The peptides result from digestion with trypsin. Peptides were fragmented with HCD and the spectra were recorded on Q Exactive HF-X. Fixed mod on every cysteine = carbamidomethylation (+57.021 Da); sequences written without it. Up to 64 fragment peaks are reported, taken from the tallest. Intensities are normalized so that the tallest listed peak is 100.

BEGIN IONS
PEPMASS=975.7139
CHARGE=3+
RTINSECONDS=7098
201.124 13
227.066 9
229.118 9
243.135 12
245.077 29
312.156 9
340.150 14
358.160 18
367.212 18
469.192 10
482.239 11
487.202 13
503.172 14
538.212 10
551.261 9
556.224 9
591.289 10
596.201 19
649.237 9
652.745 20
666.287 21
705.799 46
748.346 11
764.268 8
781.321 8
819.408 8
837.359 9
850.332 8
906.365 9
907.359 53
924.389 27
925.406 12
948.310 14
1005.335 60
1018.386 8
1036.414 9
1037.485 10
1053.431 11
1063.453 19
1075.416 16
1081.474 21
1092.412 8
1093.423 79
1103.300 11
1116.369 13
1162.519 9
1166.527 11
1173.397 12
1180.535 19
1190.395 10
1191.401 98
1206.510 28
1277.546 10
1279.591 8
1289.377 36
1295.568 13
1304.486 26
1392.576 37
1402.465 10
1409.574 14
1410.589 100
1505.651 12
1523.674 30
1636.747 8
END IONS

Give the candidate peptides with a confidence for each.
EDLESMDK[Label:2H(4)]EVDDILGEGS[Phospho]DDS[Phospho]DSEK[Label:2H(4)]
How sure: confident

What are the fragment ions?
201.12 internal-DL-28, 227.07 b(2)-18, 229.12 internal-DL, 243.14 internal-LE, 245.08 b(2), 340.15 b(3)-18, 358.16 b(3), 367.21 y(3), 469.19 b(4)-18, 482.24 y(4), 487.20 b(4), 503.17 y(9)-98^2+, 551.26 y(5)-98, 556.22 b(5)-18, 596.20 y(11)-98^2+, 649.24 y(5), 652.75 y(12)-98^2+, 666.29 y(6)-98, 705.80 b(12)^2+, 764.27 y(6), 781.32 y(7)-98, 948.31 y(8)-98, 1005.34 y(9)-98, 1053.43 y(18)^2+, 1063.45 b(9)-18, 1081.47 b(9), 1103.30 y(9), 1162.52 b(10)-18, 1180.54 b(10), 1191.40 y(11)-98, 1277.55 b(11)-18, 1289.38 y(11), 1295.57 b(11), 1304.49 y(12)-98, 1392.58 b(12)-18, 1402.47 y(12), 1410.59 b(12), 1505.65 b(13)-18, 1523.67 b(13), 1636.75 b(14)

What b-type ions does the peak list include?
b2, b3, b4, b9, b10, b11, b12, b13 and b14.

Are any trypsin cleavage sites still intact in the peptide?
No site was missed.

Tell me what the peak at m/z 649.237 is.
Ion: y(5). m/z: 649.237. Corresponds to the last 5 residues (SDSEK), charge 1+.

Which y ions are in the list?
y3, y4, y5, y6, y9, y11, y12 and y18.